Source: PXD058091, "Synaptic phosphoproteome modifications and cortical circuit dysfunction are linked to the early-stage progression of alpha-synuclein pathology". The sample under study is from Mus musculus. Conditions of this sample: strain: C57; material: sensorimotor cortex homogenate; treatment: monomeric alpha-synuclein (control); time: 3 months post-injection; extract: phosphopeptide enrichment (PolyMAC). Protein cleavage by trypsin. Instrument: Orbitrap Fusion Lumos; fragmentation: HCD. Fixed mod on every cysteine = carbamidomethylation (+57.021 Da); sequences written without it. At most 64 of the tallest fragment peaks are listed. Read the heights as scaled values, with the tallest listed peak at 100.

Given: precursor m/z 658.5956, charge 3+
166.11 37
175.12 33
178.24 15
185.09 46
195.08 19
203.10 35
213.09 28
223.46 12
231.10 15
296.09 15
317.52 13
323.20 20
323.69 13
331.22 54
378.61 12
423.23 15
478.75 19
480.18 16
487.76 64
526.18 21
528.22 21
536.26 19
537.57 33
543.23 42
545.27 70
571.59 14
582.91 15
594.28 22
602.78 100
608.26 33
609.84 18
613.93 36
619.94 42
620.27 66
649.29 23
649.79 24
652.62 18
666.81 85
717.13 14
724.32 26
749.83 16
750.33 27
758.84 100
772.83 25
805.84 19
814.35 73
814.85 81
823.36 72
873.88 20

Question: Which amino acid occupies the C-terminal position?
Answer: The residue is arginine (R).

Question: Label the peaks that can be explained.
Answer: 758.84 = y13-H3PO4²⁺ | 602.78 = y10²⁺ | 666.81 = y11²⁺ | 823.36 = y14-H3PO4²⁺ | 545.27 = y9²⁺ | 487.76 = y8²⁺ | 331.22 = y2 | 166.11 = y2²⁺ | 203.10 = a2 | 175.12 = y1 | 213.09 = b2-H2O | 724.32 = y12²⁺ | 323.20 = y5²⁺ | 873.88 = y15-H3PO4²⁺ | 478.75 = y8-H2O²⁺ | 536.26 = y9-H2O²⁺ | 423.23 = y7²⁺ | 231.10 = b2

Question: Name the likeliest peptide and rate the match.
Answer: ETES[Phospho]DQDDEAEKADRR, secure, 99%